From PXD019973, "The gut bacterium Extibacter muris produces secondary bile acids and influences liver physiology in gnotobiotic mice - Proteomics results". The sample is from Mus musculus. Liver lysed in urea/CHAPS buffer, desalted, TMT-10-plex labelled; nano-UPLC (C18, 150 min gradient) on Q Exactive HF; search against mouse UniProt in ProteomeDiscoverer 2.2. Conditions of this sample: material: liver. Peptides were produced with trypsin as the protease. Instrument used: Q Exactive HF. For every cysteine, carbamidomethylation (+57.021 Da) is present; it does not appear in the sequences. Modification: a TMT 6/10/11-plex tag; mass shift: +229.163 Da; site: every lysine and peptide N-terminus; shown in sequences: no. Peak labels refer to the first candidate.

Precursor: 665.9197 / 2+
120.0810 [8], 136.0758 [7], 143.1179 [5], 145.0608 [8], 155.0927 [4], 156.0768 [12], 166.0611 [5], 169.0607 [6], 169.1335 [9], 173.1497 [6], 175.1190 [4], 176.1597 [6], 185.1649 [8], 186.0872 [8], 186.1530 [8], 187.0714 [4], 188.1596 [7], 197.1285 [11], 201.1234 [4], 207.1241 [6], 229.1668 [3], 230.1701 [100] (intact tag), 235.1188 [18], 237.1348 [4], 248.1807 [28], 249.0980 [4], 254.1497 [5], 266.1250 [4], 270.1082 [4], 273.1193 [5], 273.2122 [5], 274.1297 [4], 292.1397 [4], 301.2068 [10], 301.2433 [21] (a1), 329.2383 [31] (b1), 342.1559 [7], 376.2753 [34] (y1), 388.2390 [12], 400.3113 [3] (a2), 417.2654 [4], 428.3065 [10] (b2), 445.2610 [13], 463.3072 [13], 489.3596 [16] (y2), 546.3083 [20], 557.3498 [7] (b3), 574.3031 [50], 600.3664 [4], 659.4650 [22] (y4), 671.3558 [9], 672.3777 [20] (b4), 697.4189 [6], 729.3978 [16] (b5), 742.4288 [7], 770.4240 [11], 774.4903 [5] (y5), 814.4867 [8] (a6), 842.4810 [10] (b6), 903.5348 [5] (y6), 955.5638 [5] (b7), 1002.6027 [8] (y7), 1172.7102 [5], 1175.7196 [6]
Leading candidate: VVEDGILK
Match probability: 0.99
Theoretical neutral mass: 1329.8273 Da | Mass error: -1.9 ppm | Protein match: Catenin alpha-1 (Ctnna1, P26231) | Location: 156-163 | Organism: Mus musculus | Order not shown by the fragments: none